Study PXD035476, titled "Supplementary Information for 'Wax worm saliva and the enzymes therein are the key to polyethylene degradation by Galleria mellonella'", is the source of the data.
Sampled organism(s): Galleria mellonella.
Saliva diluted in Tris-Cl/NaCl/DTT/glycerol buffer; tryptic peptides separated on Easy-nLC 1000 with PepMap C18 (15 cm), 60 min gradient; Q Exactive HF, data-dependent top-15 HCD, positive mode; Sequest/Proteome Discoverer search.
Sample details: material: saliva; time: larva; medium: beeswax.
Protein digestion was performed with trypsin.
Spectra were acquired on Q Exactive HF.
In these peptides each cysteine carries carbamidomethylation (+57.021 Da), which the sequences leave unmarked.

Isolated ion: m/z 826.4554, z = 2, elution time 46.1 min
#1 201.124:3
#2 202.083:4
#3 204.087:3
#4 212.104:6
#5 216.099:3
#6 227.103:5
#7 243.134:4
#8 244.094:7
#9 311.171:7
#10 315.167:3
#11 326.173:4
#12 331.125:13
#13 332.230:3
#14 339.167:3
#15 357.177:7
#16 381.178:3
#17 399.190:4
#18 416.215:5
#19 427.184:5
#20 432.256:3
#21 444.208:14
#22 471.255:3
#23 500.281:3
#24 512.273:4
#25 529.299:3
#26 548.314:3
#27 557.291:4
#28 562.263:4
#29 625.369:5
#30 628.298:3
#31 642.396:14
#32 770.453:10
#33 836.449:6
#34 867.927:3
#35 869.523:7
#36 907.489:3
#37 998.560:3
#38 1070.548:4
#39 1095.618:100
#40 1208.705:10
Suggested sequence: unknown